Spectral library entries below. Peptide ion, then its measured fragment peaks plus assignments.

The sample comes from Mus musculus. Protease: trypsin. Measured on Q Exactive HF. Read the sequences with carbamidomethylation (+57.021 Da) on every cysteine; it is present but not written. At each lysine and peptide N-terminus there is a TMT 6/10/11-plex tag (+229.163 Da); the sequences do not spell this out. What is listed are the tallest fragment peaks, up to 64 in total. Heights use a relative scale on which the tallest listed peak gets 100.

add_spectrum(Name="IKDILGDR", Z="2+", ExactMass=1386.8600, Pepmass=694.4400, msms=[(110.072, 31), (112.087, 6, "imm(R-NH3)"), (116.071, 5), (120.081, 6), (136.076, 8), (155.126, 4), (156.123, 6), (158.093, 10, "y1-NH3"), (158.136, 5), (159.133, 5), (173.150, 7), (175.119, 71, "y1"), (176.160, 7), (186.153, 6), (188.160, 10), (195.088, 4), (230.170, 100, "tag ion"), (315.260, 10, "a1"), (330.141, 6, "y3-NH3"), (343.254, 11, "b1"), (347.168, 5, "y3"), (367.229, 6), (368.231, 9), (376.276, 9), (408.274, 35), (460.252, 6, "y4"), (464.816, 9, "b4 2+"), (473.293, 5), (481.314, 4), (521.358, 5, "b5 2+"), (556.300, 4), (573.336, 53, "y5"), (586.378, 7, "KDI internal"), (607.384, 12, "b7 2+"), (616.388, 5), (627.335, 6), (657.414, 7), (658.414, 10), (660.424, 6), (661.421, 6), (664.423, 5), (685.433, 4, "prec-H2O 2+"), (685.928, 9, "prec-NH3 2+"), (688.363, 5, "y6"), (700.514, 5, "b2"), (726.403, 4), (771.498, 4), (815.541, 33, "b3"), (840.445, 4), (928.625, 4, "b4"), (1045.623, 4, "y7"), (1055.630, 5), (1056.631, 8), (1058.640, 7), (1073.642, 4), (1158.708, 5), (1170.710, 4), (1212.722, 10), (1213.741, 15), (1215.730, 9), (1229.750, 16), (1230.750, 30), (1232.757, 22), (1233.757, 24)])
Reliability: 0.99

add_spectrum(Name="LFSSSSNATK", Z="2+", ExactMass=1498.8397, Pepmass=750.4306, msms=[(100.104, 1), (120.081, 2, "imm(F)"), (159.133, 1), (173.150, 5), (175.119, 1), (175.157, 2), (176.160, 6), (186.153, 5), (188.160, 8), (229.167, 3), (230.171, 100, "tag ion"), (273.213, 4), (287.192, 1), (301.208, 6), (313.244, 1), (315.260, 23, "a1"), (343.255, 32, "b1"), (358.229, 1), (372.281, 1), (373.284, 1), (376.276, 21, "y1"), (400.276, 5), (401.279, 6), (433.297, 1), (459.313, 1, "y2-H2O"), (462.328, 5, "a2"), (477.324, 13, "y2"), (490.324, 15, "b2"), (498.816, 1), (521.355, 1), (548.360, 9, "y3"), (559.343, 2, "b3-H2O"), (577.356, 10, "b3"), (636.392, 2, "a4"), (645.376, 2, "y4-NH3"), (646.376, 2, "b4-H2O"), (662.405, 5, "y4"), (664.388, 6, "b4"), (723.429, 2), (728.416, 1), (733.412, 2, "b5-H2O"), (741.419, 2, "prec-H2O 2+"), (810.460, 2, "a6"), (820.440, 2, "b6-H2O"), (836.468, 5, "y6"), (838.456, 4, "b6"), (923.502, 5, "y7"), (934.478, 2, "b7-H2O"), (952.496, 10, "b7"), (995.534, 2, "a8"), (1010.532, 7, "y8"), (1023.533, 5, "b8"), (1080.556, 1), (1124.581, 2, "b9"), (1140.571, 1, "y9-NH3"), (1142.597, 2), (1157.600, 8, "y9"), (1270.689, 2), (1323.698, 1), (1324.698, 2), (1325.699, 2), (1341.728, 4), (1342.723, 9), (1345.734, 6)])
Reliability: 0.99

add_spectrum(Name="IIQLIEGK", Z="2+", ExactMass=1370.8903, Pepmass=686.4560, msms=[(101.072, 2, "imm(Q)"), (110.072, 10), (120.081, 12), (136.076, 3), (171.113, 1), (173.150, 5), (175.119, 2), (175.157, 2), (176.160, 5), (186.153, 5), (188.160, 6), (197.129, 2), (199.181, 2), (214.155, 2, "IQ-CO internal"), (229.167, 3), (229.187, 1), (230.171, 100, "tag ion"), (242.150, 9, "IQ internal"), (248.181, 1), (301.244, 1), (313.244, 1), (315.260, 28, "a1"), (329.239, 2), (342.251, 1), (342.271, 2), (343.255, 42, "b1"), (355.235, 6, "IQL internal"), (358.230, 2), (376.276, 17, "y1"), (389.743, 1), (403.740, 2), (428.345, 4, "a2"), (430.286, 2), (433.298, 22, "y2"), (442.322, 3), (456.339, 19, "b2"), (471.315, 3), (473.330, 4), (473.367, 2), (485.331, 2), (489.359, 1), (544.329, 5, "y3-H2O"), (556.404, 4, "a3"), (557.390, 2), (558.348, 2), (562.341, 18, "y3"), (584.398, 31, "b3"), (586.414, 1), (605.387, 2), (669.415, 3), (669.487, 4, "a4"), (675.425, 13, "y4"), (697.483, 17, "b4"), (713.440, 2), (788.510, 8, "y5"), (810.567, 7, "b5"), (898.558, 2, "y6-H2O"), (899.543, 4, "y6-NH3"), (916.570, 5, "y6"), (939.611, 5, "b6"), (1029.653, 7, "y7"), (1213.775, 2), (1214.776, 6), (1217.786, 4)])
Reliability: 0.99

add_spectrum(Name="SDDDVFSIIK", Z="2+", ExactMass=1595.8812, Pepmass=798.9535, msms=[(101.072, 7), (102.055, 4), (110.072, 21), (115.087, 3), (120.081, 34, "imm(F)"), (136.076, 20), (143.082, 2), (158.093, 2), (159.077, 3), (169.097, 3), (171.077, 2), (171.113, 3), (173.150, 3), (175.119, 13), (176.160, 9), (181.097, 2), (183.114, 2), (183.150, 4), (188.160, 4), (190.065, 2), (195.077, 3), (201.088, 2), (201.124, 2), (209.093, 2), (212.103, 2), (213.088, 8), (215.140, 3), (215.548, 3), (226.119, 3), (227.103, 3), (229.118, 3), (230.171, 100, "tag ion"), (247.198, 3), (248.181, 3), (273.213, 3), (289.133, 2), (289.207, 2, "a1"), (301.245, 4), (317.204, 3, "b1"), (329.239, 3), (343.255, 4), (344.147, 2), (345.197, 3), (376.276, 56, "y1"), (400.276, 4), (432.229, 4, "b2"), (433.298, 3), (473.329, 8), (489.361, 16, "y2"), (491.280, 2), (547.258, 8, "b3"), (602.443, 3, "y3"), (662.286, 25, "b4"), (714.428, 3), (735.463, 3), (761.353, 10, "b5"), (766.366, 2), (880.427, 3, "a6"), (908.420, 3, "b6"), (977.446, 3, "b7-H2O"), (978.442, 3), (995.452, 10, "b7"), (1062.486, 4), (1194.303, 2)])
Reliability: 0.99

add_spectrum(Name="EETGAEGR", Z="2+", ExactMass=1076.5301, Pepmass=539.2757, msms=[(101.072, 13), (102.056, 32, "imm(E)"), (110.072, 87), (112.088, 23, "imm(R-NH3)"), (113.072, 13), (115.087, 13), (116.071, 20), (136.076, 7), (143.082, 6), (155.082, 6), (156.077, 4), (157.109, 4, "y1-H2O"), (158.093, 34, "y1-NH3"), (159.113, 4), (167.056, 6), (167.082, 4), (171.077, 4), (172.109, 6), (175.119, 88, "y1"), (176.160, 4), (187.072, 4), (188.160, 6), (209.141, 4), (212.066, 4), (215.114, 6, "y2-NH3"), (215.708, 7), (217.082, 4), (230.171, 100, "tag ion"), (232.141, 29, "y2"), (246.156, 7), (247.198, 6), (281.148, 16), (287.193, 6), (300.062, 4), (301.207, 5), (342.179, 4), (345.198, 5), (359.213, 5, "b1"), (376.276, 17), (385.185, 5), (391.193, 7), (425.716, 4), (443.283, 5), (458.274, 7), (487.271, 12), (488.259, 5, "b2"), (515.267, 14), (520.237, 8), (558.311, 15), (590.288, 7, "y6"), (602.294, 6), (646.328, 22, "b4"), (661.850, 4), (687.349, 5), (689.369, 6, "a5"), (717.364, 7, "b5"), (719.335, 5, "y7"), (770.377, 6), (846.400, 8, "b6"), (848.373, 6), (902.391, 8), (919.414, 12), (920.413, 22), (922.424, 17)])
Reliability: 0.98

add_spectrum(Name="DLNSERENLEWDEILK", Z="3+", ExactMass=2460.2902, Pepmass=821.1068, msms=[(101.072, 10), (102.056, 13, "imm(E)"), (110.072, 18), (112.087, 6, "imm(R-NH3)"), (120.081, 15), (136.076, 11), (158.093, 6), (159.092, 24, "imm(W)"), (173.150, 6), (175.119, 36), (176.160, 10), (186.153, 6), (188.160, 10), (213.087, 8), (217.082, 8), (221.160, 7), (228.135, 7), (230.171, 100, "tag ion"), (244.093, 8), (245.077, 7), (248.181, 8), (269.125, 7), (273.213, 11), (288.203, 17), (304.162, 47), (343.255, 7), (345.197, 36, "b1"), (376.276, 67, "y1"), (398.168, 6), (412.171, 7), (431.157, 7, "EWD internal"), (433.298, 7), (458.281, 16, "b2"), (460.225, 10), (489.361, 41, "y2"), (504.242, 14), (547.306, 6), (572.325, 13, "b3"), (573.307, 9), (594.297, 6, "b8 2+"), (602.445, 16, "y3"), (609.309, 21), (636.841, 14), (659.356, 8, "b4"), (688.346, 6), (694.326, 9), (701.367, 43), (715.361, 18, "b10 2+"), (722.394, 16), (731.488, 25, "y4"), (788.400, 12, "b5"), (814.453, 10), (846.517, 12, "y5"), (865.914, 41, "b12 2+"), (890.421, 9), (927.481, 10, "b6-NH3"), (930.435, 20, "b13 2+"), (942.510, 11), (1032.596, 11, "y6"), (1056.521, 8, "b7-NH3"), (1059.563, 7), (1076.486, 6), (1152.592, 11), (1170.557, 8, "b8-NH3")])
Reliability: 0.99